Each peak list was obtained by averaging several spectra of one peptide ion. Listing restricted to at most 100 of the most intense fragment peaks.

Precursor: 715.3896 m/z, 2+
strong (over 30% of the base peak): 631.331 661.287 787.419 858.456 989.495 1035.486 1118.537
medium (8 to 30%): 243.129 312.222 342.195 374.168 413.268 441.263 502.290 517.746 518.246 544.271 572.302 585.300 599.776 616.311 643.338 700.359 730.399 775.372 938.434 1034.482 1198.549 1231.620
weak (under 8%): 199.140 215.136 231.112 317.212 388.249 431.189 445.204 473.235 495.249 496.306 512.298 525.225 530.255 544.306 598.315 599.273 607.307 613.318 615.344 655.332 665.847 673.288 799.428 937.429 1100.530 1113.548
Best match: VVLEMAGVENALGK
P(correct): 99%
Modifications: none
Formula: C62H108N16O20S
Calculated mass: 1428.7647 Da
Backbone bonds with an ion: 11 of 13
Order not fixed by the main ion series: L12-K14
Ion assignments: b2 199.140, int(LE-CO) 215.136, int(LE) 243.129, b3 312.222, y3 317.212, int(VLE) 342.195, int(LEM) 374.168, y4 388.249, a4 413.268, b4 441.263, int(LEMA) 445.204, int(VLEM) 473.235, y10 2+ 495.249, y5 502.290, a5 544.306, b5 572.302, y12-H2O 2+ 607.307, y6-H2O 613.318, a6 615.344, y12 2+ 616.311, y6 631.331, b6 643.338, y13 2+ 665.847, b7 700.359, y7 730.399, y8 787.419, b8 799.428, y9 858.456, y10 989.495, y11-H2O 1100.530, b11 1113.548, y11 1118.537, y12 1231.620

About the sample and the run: Biological source: Zea mays. Fragmentation technique: CID.